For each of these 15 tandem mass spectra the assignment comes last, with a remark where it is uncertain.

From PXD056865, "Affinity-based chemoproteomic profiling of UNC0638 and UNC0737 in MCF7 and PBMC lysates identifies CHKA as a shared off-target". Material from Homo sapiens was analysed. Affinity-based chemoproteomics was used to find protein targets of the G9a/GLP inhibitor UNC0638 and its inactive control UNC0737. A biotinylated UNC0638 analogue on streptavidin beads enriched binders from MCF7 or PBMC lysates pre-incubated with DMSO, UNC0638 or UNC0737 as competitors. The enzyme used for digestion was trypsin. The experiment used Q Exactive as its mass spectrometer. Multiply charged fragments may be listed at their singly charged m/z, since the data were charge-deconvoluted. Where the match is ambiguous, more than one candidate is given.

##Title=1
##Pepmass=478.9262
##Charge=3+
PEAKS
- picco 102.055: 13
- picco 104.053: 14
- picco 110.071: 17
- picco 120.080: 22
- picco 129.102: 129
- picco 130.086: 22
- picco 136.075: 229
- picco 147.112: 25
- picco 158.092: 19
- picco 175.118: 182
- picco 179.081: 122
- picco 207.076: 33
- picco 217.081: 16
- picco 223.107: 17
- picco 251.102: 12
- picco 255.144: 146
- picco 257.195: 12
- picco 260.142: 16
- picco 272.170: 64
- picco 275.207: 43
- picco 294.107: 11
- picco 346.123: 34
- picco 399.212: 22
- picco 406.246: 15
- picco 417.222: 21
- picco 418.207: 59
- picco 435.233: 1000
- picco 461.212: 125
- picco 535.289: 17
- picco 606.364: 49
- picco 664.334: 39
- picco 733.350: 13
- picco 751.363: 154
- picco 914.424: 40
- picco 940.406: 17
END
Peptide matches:
- AKDEQSAVSMLKK (90%)
Molecular formula: C60H107N17O21S; Bond coverage: 3 of 12; Taxon: Homo sapiens
Assigned peaks:
- E immonium, 102.055
- M immonium, 104.053
- y1-H2O, 129.102
- y1-NH3, 130.086
- y1, 147.112
- y2-H2O, 257.195
- y2, 275.207
- y5, 606.364

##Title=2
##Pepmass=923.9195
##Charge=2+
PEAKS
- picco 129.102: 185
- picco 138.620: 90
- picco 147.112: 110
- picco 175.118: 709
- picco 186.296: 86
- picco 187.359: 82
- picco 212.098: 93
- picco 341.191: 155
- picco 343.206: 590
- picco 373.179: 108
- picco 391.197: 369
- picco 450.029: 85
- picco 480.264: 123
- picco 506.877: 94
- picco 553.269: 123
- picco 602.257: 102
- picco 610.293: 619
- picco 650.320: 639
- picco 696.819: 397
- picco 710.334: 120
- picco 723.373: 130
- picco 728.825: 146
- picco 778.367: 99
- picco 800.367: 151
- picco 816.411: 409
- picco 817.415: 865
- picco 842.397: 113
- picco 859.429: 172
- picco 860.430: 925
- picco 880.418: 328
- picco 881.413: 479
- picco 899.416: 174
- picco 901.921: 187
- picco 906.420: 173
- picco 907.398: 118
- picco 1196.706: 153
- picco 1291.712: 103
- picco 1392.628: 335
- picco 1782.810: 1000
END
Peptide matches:
- KFDPM(ox)GQQTC(cam)SAHPAR (90%)
Molecular formula: C76H119N25O25S2; Bond coverage: 5 of 15; Taxon: Homo sapiens
Assigned peaks:
- y1, 175.118
- y3, 343.206
- b3, 391.197
- y4, 480.264
- y13++, 728.825
- y8-H2O, 881.413
- y8, 899.416

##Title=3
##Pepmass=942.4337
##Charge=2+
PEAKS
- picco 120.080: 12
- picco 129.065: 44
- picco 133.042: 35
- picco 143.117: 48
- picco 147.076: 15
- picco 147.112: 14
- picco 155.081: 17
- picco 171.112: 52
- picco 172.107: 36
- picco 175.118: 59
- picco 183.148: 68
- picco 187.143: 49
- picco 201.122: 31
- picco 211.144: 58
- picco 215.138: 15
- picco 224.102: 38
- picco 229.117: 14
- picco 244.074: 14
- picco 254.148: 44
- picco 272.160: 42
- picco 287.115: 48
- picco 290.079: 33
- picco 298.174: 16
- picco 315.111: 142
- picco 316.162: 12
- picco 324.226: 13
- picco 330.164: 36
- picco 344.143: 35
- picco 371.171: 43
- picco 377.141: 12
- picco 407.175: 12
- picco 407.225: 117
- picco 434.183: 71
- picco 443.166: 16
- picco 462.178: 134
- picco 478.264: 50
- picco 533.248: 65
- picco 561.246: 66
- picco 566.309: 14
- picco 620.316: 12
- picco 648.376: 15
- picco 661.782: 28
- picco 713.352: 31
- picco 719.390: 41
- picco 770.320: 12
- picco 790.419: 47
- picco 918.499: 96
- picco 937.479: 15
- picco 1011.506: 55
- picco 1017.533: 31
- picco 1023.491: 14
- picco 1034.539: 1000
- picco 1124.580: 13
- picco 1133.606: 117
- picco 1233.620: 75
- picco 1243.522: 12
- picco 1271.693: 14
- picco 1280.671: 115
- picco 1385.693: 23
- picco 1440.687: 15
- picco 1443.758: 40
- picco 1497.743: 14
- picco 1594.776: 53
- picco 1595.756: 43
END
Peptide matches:
- EC(cam)PGC(cam)FVPFAVC(cam)VVSR (99%)
Molecular formula: C82H126N22O23S3; Bond coverage: 11 of 15; Taxon: Homo sapiens
Assigned peaks:
- F immonium, 120.080
- C(cam) immonium, 133.042
- int AV-CO, 143.117
- int PG, 155.081
- int AV, 171.112
- y1, 175.118
- b2, 290.079
- int C(cam)PG, 315.111
- int PFA, 316.162
- int C(cam)FV, 407.175
- int PGC(cam)F, 462.178
- int PGC(cam)FV, 561.246
- y5, 620.316
- y6, 719.390
- y7, 790.419
- y8, 937.479
- y9, 1034.539
- y10, 1133.606
- y11, 1280.671
- y12, 1440.687
- y13, 1497.743
- y14, 1594.776

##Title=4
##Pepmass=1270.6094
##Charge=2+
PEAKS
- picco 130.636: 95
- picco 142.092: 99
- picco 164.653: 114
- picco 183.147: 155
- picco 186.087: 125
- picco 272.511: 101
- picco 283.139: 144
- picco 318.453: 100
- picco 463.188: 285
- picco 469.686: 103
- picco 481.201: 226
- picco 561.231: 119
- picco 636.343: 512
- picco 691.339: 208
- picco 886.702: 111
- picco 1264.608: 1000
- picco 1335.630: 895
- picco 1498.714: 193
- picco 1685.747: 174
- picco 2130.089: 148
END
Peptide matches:
- EPGQSPIFWYAPESLSDNIFSR (60%)
Assigned peaks:
- int GQ, 186.087
- int PGQ, 283.139
- b5-H2O, 481.201
- y5, 636.343
- b7-H2O, 691.339
- y11, 1264.608
- y12, 1335.630
- y13, 1498.714

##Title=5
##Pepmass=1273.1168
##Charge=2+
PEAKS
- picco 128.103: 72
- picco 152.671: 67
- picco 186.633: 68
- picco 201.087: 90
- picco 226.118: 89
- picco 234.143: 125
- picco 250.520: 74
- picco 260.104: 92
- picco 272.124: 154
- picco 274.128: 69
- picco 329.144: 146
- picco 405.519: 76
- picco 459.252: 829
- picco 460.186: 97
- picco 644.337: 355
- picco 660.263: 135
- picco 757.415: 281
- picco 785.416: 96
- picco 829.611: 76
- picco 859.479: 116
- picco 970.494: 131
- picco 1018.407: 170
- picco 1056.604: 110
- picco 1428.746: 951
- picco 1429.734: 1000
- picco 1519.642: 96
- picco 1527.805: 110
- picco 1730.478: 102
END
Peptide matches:
- AEAMQEASEAVPSGMLSVLGQPQSK (90%)
Molecular formula: C106H177N29O39S2; Bond coverage: 10 of 24; Taxon: Homo sapiens
Assigned peaks:
- b2, 201.087
- int QP, 226.118
- y2, 234.143
- int MQ, 260.104
- b3, 272.124
- int QEA, 329.144
- y4, 459.252
- int EAMQ, 460.186
- y6, 644.337
- b6, 660.263
- y7, 757.415
- b10, 1018.407
- y10, 1056.604
- y14, 1428.746
- y15, 1527.805

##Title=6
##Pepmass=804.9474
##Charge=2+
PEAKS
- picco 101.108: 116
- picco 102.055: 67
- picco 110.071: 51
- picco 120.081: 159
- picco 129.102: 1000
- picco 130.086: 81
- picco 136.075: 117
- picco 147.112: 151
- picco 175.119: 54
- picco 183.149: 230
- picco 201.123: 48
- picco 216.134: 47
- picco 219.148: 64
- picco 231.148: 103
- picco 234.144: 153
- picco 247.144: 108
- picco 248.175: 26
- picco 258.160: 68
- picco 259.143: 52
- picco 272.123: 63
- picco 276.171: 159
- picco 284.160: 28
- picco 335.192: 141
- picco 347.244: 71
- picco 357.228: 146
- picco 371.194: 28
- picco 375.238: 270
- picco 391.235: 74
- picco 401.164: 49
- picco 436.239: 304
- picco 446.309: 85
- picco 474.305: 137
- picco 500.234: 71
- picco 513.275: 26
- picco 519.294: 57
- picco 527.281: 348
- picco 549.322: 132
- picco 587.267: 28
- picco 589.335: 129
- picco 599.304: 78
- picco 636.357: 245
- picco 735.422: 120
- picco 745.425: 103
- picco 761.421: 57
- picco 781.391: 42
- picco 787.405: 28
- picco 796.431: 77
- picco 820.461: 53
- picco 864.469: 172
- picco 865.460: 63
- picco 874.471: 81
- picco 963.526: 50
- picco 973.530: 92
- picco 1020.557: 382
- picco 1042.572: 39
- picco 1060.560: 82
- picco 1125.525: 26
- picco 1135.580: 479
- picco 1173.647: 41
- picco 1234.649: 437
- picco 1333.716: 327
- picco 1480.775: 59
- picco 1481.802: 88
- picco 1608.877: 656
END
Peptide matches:
- KFVVDGVEVSITTSK (99%)
Molecular formula: C72H121N17O24; Bond coverage: 14 of 14; Taxon: Homo sapiens
Assigned peaks:
- a1, 101.108
- E immonium, 102.055
- F immonium, 120.081
- y1-H2O, 129.102
- y1-NH3, 130.086
- y1, 147.112
- int SI, 201.123
- y2-H2O, 216.134
- int FV-CO, 219.148
- y2, 234.144
- int FV, 247.144
- a2, 248.175
- b2-H2O, 258.160
- b2-NH3, 259.143
- int VDG, 272.123
- b2, 276.171
- y3, 335.192
- a3, 347.244
- b3-H2O, 357.228
- int VVDG, 371.194
- b3, 375.238
- int DGVE, 401.164
- y4, 436.239
- a4, 446.309
- b4, 474.305
- y5, 549.322
- b5, 589.335
- y6, 636.357
- y7, 735.422
- b7, 745.425
- precursor-NH3++, 796.431
- y8, 864.469
- b8, 874.471
- y9, 963.526
- b9, 973.530
- y10, 1020.557
- b10, 1060.560
- y11, 1135.580
- b11, 1173.647
- y12, 1234.649
- y13, 1333.716
- y14, 1480.775
- precursor, 1608.877

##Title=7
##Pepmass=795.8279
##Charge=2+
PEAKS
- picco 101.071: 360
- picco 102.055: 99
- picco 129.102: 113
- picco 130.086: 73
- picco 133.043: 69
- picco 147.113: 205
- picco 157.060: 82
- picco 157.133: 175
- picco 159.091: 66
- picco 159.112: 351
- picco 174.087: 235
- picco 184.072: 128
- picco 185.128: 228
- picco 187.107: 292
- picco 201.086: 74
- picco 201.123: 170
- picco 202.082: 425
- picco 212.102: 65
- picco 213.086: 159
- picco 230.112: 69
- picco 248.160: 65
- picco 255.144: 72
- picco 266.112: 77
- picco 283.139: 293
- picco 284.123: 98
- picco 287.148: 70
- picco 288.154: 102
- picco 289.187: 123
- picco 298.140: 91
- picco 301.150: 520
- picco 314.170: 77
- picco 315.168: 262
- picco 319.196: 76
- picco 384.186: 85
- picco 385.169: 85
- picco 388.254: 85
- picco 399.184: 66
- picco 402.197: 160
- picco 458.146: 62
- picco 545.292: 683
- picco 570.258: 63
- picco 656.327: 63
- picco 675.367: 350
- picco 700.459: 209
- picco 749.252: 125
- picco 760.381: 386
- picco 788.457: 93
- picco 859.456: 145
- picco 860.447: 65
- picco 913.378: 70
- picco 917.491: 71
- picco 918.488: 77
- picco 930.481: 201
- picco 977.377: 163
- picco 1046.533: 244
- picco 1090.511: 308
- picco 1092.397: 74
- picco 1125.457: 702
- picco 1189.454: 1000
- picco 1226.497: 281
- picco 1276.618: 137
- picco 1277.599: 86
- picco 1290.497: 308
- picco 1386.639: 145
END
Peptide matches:
- NSVTPDMM(ox)EEMYK (55%)
- NSVTPDM(ox)MEEMYK (40%)
Localization is not certain.
Taxon: Homo sapiens
Assigned peaks under the best match:
- E immonium, 102.055
- y1-H2O, 129.102
- y1-NH3, 130.086
- y1, 147.113
- a2, 174.087
- b2-H2O, 184.072
- b2, 202.082
- b3-H2O, 283.139
- b3-NH3, 284.123
- int SVT, 288.154
- b3, 301.150
- b4-H2O, 384.186
- b4-NH3, 385.169
- b4, 402.197
- y4, 570.258
- y7-CH4SO, 913.378
- y7, 977.377
- y8, 1092.397
- y9-CH4SO, 1125.457
- y9, 1189.454
- y10-CH4SO, 1226.497
- y10, 1290.497

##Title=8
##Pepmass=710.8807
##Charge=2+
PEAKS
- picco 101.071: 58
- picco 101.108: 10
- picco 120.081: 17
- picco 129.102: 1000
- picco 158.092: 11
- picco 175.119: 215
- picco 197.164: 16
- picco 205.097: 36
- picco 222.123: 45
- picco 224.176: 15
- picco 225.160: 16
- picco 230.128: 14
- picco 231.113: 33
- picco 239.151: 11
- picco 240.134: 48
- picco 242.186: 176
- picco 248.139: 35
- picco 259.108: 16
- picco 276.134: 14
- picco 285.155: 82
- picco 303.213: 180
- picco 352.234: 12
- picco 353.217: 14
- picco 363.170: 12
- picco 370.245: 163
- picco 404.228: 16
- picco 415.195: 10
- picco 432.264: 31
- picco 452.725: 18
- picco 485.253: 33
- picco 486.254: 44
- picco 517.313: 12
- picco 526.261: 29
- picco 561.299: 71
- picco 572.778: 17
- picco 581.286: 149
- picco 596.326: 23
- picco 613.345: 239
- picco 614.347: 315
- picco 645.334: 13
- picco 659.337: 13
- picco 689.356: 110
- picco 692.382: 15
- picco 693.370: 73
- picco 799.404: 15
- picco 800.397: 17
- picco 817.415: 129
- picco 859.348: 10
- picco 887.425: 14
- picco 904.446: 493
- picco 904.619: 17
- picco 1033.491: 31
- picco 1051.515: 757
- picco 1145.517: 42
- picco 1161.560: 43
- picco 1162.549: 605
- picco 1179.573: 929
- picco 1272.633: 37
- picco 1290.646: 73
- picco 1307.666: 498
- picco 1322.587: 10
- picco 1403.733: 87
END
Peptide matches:
- IKQFSQQEEKR (99%)
Molecular formula: C61H101N19O20; Bond coverage: 9 of 10; Taxon: Homo sapiens
Assigned peaks:
- Q immonium, 101.071
- K immonium, 101.108
- F immonium, 120.081
- y1-NH3, 158.092
- y1, 175.119
- b2-H2O, 224.176
- b2-NH3, 225.160
- b2, 242.186
- int QF-CO, 248.139
- int QF, 276.134
- y2, 303.213
- b3-H2O, 352.234
- b3-NH3, 353.217
- b3, 370.245
- int KQF, 404.228
- y7++, 452.725
- b8-H2O++, 486.254
- b4, 517.313
- y8++, 526.261
- y4, 561.299
- y9-H2O++, 581.286
- y10-H2O++, 645.334
- y5, 689.356
- y6-H2O, 799.404
- y6, 817.415
- y7-NH3, 887.425
- y7, 904.446
- y8, 1051.515
- y9-H2O, 1161.560
- y9-NH3, 1162.549
- y9, 1179.573
- y10-NH3, 1290.646
- y10, 1307.666

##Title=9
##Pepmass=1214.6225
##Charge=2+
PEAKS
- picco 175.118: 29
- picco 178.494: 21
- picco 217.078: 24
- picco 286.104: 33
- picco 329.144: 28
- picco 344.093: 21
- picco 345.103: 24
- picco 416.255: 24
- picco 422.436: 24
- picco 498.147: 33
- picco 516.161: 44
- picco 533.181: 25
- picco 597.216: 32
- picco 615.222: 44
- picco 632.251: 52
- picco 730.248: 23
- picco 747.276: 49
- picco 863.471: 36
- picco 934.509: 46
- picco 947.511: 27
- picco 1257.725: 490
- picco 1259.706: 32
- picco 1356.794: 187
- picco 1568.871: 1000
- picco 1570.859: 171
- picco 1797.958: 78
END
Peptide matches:
- STDDNVDIPDVPLLAAQTFIQR (90%)
Molecular formula: C106H170N28O37; Bond coverage: 10 of 21; Taxon: Homo sapiens
Assigned peaks:
- y1, 175.118
- b3-H2O, 286.104
- int DNV, 329.144
- int DDN, 345.103
- y3, 416.255
- b5, 533.181
- b6-NH3, 615.222
- b6, 632.251
- b7-NH3, 730.248
- b7, 747.276
- y7, 863.471
- y8, 934.509
- y11, 1257.725
- y12, 1356.794
- y14, 1568.871

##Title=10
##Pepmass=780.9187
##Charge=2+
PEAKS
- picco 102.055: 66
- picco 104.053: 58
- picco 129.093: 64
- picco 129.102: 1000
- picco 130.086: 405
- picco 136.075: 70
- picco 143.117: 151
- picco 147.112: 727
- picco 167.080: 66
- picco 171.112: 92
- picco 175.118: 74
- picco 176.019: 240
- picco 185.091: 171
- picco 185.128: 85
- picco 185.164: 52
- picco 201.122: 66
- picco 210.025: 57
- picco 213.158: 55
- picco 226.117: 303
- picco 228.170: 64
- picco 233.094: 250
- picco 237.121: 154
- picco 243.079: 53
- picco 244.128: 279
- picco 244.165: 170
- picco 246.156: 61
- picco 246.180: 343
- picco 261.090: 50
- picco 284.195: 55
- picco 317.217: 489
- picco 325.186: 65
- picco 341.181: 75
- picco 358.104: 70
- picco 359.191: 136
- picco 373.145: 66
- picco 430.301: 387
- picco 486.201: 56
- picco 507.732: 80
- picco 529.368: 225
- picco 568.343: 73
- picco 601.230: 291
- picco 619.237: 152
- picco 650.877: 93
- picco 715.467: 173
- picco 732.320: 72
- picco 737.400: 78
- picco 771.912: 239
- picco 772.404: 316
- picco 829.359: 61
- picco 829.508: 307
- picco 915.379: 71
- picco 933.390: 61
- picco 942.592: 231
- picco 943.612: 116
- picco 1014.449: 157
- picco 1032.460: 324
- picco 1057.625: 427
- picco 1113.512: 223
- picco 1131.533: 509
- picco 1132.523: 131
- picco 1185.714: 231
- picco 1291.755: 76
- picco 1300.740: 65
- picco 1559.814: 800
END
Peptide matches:
- EMDKDLNSVVIAVK (99%)
Molecular formula: C67H117N17O23S; Bond coverage: 12 of 13; Taxon: Homo sapiens
Assigned peaks:
- a1, 102.055
- M immonium, 104.053
- y1-H2O, 129.102
- y1-NH3, 130.086
- int AV-CO, 143.117
- y1, 147.112
- int AV, 171.112
- int IA, 185.128
- int VI-CO, 185.164
- int VI, 213.158
- y2-H2O, 228.170
- a2, 233.094
- b2-H2O, 243.079
- int DK, 244.128
- y2, 246.180
- b2, 261.090
- int VIA, 284.195
- y3, 317.217
- b3-H2O, 358.104
- y4, 430.301
- b4-H2O, 486.201
- b9-H2O++, 507.732
- y5, 529.368
- b5-H2O, 601.230
- b5, 619.237
- y12++, 650.877
- y7, 715.467
- b6, 732.320
- precursor-H2O++, 771.912
- precursor-NH3++, 772.404
- y8, 829.508
- b8-H2O, 915.379
- b8, 933.390
- y9, 942.592
- b9-H2O, 1014.449
- b9, 1032.460
- y10, 1057.625
- b10-H2O, 1113.512
- b10, 1131.533
- y11, 1185.714
- y12, 1300.740

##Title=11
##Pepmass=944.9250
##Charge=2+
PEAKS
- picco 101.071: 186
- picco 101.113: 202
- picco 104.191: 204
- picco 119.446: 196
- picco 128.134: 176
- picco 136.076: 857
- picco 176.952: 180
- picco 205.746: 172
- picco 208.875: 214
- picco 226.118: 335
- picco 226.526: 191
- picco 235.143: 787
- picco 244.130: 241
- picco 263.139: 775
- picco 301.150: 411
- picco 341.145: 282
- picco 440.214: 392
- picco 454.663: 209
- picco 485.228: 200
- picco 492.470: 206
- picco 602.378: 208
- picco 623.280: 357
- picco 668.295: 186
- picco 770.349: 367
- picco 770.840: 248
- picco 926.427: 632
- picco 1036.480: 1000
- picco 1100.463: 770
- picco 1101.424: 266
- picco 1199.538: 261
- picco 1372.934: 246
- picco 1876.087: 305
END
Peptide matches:
- YVSPQDVTTM(ox)QTC(cam)NTK (90%)
Molecular formula: C77H125N21O30S2; Bond coverage: 5 of 15; Taxon: Homo sapiens
Assigned peaks:
- Q immonium, 101.071
- Y immonium, 136.076
- a2, 235.143
- b2, 263.139
- int PQD, 341.145
- int PQDV, 440.214
- y5, 623.280
- y13++, 770.349
- y9, 1100.463
- y10, 1199.538

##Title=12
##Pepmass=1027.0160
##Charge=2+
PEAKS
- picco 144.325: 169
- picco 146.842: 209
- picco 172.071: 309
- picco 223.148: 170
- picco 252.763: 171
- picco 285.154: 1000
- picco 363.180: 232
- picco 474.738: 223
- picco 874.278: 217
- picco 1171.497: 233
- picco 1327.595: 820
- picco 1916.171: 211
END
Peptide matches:
- NGLLASGIGVISFMQSDMGR (60%)
Assigned peaks:
- b2, 172.071
- b3, 285.154
- y3, 363.180
- y12, 1327.595

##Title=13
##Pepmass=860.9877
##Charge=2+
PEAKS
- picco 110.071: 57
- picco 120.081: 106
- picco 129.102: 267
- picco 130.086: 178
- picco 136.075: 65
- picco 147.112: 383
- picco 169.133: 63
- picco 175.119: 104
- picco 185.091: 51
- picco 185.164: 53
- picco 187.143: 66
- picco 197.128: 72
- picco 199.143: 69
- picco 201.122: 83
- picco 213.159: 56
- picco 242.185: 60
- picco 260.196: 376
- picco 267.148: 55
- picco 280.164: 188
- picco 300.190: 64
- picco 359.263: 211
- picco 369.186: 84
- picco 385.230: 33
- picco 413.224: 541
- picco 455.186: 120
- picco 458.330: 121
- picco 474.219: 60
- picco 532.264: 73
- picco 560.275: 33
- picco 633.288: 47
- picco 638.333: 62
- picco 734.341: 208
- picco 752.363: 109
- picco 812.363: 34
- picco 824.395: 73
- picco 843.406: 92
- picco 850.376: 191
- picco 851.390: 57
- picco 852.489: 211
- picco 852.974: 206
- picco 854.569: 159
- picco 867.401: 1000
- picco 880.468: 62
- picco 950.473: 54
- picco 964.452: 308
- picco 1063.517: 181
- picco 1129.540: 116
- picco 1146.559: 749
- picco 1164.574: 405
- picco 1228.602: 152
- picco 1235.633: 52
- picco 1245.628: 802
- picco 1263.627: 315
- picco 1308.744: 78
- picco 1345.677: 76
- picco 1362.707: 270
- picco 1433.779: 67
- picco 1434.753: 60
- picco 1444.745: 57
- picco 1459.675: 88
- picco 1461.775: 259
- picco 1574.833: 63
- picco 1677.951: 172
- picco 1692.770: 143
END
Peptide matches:
- DLPEC(cam)ISLVHVVVLK (90%)
Molecular formula: C78H133N19O22S; Bond coverage: 5 of 14; Taxon: Homo sapiens
Assigned peaks:
- H immonium, 110.071
- y1-H2O, 129.102
- y1-NH3, 130.086
- y1, 147.112
- int LV-CO, 185.164
- int VV, 199.143
- a2, 201.122
- int LV, 213.159
- y2-H2O, 242.185
- y2, 260.196
- int SLV, 300.190
- y3, 359.263
- y4, 458.330
- b10-H2O, 1146.559
- b10, 1164.574
- a11, 1235.633
- b11-H2O, 1245.628
- b11, 1263.627
- b12, 1362.707
- a13, 1433.779
- b13, 1461.775
- b14, 1574.833

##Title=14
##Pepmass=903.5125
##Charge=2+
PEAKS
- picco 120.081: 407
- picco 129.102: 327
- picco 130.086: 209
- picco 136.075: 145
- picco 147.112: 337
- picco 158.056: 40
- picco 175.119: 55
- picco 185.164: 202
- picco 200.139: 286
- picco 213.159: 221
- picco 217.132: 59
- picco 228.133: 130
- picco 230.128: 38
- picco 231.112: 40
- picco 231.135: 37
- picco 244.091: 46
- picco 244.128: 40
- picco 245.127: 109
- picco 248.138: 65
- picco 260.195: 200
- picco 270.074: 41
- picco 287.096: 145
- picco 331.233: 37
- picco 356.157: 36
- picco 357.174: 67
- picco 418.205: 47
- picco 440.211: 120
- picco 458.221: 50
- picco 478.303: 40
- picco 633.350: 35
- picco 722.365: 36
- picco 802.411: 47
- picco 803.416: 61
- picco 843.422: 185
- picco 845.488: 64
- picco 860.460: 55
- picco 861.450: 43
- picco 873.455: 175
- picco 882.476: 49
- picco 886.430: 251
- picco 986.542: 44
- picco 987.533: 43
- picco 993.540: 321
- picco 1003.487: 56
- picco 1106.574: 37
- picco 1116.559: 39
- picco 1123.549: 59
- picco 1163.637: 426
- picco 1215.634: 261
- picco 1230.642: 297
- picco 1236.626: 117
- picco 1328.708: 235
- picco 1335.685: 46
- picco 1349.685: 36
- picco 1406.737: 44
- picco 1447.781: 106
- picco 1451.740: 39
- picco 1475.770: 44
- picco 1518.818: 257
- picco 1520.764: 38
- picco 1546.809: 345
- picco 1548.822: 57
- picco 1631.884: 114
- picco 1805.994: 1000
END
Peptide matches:
- VLLSEFRPSGELFAIK (90%)
Molecular formula: C85H136N20O23; Bond coverage: 7 of 15; Taxon: Homo sapiens
Assigned peaks:
- F immonium, 120.081
- y1-H2O, 129.102
- y1-NH3, 130.086
- y1, 147.112
- a2, 185.164
- b2, 213.159
- y2, 260.195
- y3, 331.233
- y4, 478.303
- b7, 845.488
- b11, 1215.634
- b12, 1328.708
- a13, 1447.781
- b13, 1475.770
- a14, 1518.818
- b14, 1546.809

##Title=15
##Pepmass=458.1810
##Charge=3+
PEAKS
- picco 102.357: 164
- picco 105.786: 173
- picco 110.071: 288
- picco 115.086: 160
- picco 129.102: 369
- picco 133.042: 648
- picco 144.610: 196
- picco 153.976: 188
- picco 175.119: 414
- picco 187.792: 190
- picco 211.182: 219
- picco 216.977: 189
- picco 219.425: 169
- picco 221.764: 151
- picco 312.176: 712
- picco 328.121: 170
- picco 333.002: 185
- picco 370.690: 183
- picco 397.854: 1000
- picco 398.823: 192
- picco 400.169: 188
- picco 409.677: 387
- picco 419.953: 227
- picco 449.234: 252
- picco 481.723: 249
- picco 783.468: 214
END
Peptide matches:
- C(cam)DAC(cam)GM(ox)NVHHR (90%)
Molecular formula: C51H81N21O18S3; Bond coverage: 3 of 10; Taxon: Homo sapiens
Assigned peaks:
- H immonium, 110.071
- a1, 133.042
- y1, 175.119
- y2, 312.176
- y3, 449.234